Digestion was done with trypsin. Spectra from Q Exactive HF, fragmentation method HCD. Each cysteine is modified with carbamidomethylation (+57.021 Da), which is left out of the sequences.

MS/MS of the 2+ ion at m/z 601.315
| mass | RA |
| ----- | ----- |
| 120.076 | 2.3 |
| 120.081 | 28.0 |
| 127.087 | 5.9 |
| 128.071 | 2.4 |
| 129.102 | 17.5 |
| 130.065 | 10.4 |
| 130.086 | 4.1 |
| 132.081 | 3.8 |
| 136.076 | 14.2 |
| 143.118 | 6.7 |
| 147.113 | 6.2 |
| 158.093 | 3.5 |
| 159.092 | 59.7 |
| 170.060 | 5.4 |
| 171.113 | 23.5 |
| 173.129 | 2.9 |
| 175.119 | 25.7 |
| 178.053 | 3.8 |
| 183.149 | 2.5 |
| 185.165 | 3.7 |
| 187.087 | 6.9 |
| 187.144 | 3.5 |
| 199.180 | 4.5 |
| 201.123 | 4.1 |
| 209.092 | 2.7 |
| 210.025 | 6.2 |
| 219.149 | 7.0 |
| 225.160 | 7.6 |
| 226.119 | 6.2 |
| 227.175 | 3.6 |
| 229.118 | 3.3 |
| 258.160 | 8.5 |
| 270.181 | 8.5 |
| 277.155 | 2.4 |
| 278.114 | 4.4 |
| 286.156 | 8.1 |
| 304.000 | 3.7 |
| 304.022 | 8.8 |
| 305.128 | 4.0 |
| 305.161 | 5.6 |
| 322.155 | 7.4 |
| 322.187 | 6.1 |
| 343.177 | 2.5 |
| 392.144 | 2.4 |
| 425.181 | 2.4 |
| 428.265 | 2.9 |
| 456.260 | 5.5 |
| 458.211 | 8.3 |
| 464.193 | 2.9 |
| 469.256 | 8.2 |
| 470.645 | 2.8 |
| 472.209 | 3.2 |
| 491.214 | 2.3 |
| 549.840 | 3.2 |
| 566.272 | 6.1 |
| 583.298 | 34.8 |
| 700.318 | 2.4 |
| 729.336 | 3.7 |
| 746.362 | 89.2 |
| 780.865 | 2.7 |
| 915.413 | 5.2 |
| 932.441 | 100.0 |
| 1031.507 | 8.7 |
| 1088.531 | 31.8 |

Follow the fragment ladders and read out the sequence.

The precursor ion at m/z 601.315 carries charge 2+, so its neutral mass is 1200.615 Da.

Start at 19.018 (water plus a proton) and follow the y series from the C-terminus:
y1 175.119: +156.101 = R
y2 322.187: +147.068 = F
y3 469.256: +147.069 = F
y4 583.298: +114.042 = N
y5 746.362: +163.064 = Y
y6 932.441: +186.079 = W
y7 1031.507: +99.066 = V
y8 1088.531: +57.024 = G
Mass difference, last y ion to MH+: 113.09 = L/I

With a proton (1.007) as the starting point, the b ladder from the N-terminus reads:
b2 171.113: +170.106 = tentatively A + V, or G + L/I, order unknown
b3 270.181: +99.068 = V
b4 456.260: +186.079 = W

The sequence assigned to this spectrum is LGVWYNFFR, and its computed mass is 1200.608 Da. Caveat: nothing in these steps tells L from I.

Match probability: 99%
Peak identities: 932.441 (y6), 746.362 (y5), 159.092 (imm W), 583.298 (y4), 1088.531 (y8), 120.081 (imm F), 175.119 (y1), 171.113 (b2), 136.076 (imm Y), 1031.507 (y7), 258.160 (internal VW-CO), 270.181 (b3), 458.211 (y6-NH3^2+), 469.256 (y3), 286.156 (internal VW), 143.118 (a2), 322.187 (y2), 566.272 (y4-NH3), 305.161 (y2-NH3), 456.260 (b4), 915.413 (y6-NH3), 278.114 (internal YN), 729.336 (y5-NH3), 158.093 (y1-NH3), 428.265 (a4), 464.193 (internal WYN), 343.177 (internal GVW), 425.181 (internal YNF)